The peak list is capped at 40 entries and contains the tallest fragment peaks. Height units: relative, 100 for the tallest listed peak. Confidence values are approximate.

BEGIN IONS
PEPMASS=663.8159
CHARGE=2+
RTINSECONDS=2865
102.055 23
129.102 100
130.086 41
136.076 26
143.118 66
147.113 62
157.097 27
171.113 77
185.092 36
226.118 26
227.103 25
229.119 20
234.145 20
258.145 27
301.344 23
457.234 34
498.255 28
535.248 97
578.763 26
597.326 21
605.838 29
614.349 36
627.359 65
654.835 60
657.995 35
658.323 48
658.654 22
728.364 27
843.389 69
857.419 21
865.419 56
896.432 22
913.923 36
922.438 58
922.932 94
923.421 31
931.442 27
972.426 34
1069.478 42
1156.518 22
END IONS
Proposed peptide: AVSPEN(deam)MVTYSK (very high, 99%)
Modifications: deamidation on N6; Elemental formula: C57H91N13O21S; Theoretical neutral mass: 1325.6173 Da; Backbone bonds with an ion: 9 of 11; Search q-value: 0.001; Protein's organism: Mus musculus; Measured neutral mass: 1325.617 Da
Fragment ions:
- 129.102: y1-H2O
- 535.248: y9^2
- 171.113: b2
- 843.389: y7
- 143.118: a2
- 147.113: y1
- 1069.478: y9
- 130.086: y1-NH3
- 185.092: int SP
- 972.426: y8
- 498.255: y4
- 258.145: b3
- 728.364: y6
- 157.097: int SP-CO
- 578.763: y10^2
- 136.076: imm(Y)
- 227.103: int PE
- 102.055: imm(E)
- 1156.518: y10
- 597.326: y5
- 234.145: y2

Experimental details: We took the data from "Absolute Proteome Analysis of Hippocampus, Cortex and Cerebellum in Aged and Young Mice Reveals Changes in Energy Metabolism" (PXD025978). Sample: Mus musculus. The sample: strain: C57BL/10J; extract: SDS lysate, MED FASP LysC and trypsin digest. Digestion protease: trypsin. Mass spectrometer: Q Exactive HF. Fragmentation method: HCD.